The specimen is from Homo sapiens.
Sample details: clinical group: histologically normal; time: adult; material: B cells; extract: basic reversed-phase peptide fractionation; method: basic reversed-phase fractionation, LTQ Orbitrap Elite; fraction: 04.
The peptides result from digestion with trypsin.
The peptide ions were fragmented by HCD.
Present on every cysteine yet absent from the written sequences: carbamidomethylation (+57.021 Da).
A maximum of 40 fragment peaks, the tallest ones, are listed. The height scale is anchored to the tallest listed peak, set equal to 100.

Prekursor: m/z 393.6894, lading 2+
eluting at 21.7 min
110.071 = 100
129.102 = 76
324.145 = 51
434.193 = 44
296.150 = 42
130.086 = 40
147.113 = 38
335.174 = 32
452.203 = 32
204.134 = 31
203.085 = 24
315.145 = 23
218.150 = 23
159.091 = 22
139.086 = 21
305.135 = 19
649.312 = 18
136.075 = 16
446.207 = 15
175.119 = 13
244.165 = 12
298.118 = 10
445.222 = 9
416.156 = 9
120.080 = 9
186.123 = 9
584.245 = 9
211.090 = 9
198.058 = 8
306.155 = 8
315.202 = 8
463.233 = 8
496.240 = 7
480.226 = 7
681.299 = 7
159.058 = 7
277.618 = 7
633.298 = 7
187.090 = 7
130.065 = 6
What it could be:
  HWQMGK, probability 0.99
Modifications: none
Calculated mass: 785.3643 Da
Error: -0.0 ppm
Explained intensity: 70%
Bonds covered: 5 of 5
Protein match: B-cell scaffold protein with ankyrin repeats (BANK1, Q8NDB2)
Position in protein: 703-708
Species: Homo sapiens
Interpreted peaks: 147.113 y1 +K | 204.134 y2 +G | 335.174 y3 +M | 463.233 y4 +Q | 649.312 y5 +W | 324.145 b2 +HW | 452.203 b3 +Q | 129.102 y1-H2O | 130.086 y1-NH3 | 186.123 y2-H2O | 445.222 y4-H2O | 446.207 y4-NH3 | 434.193 b3-H2O | 296.150 a2 | 315.145 WQ internal | 110.071 imm H | 159.091 imm W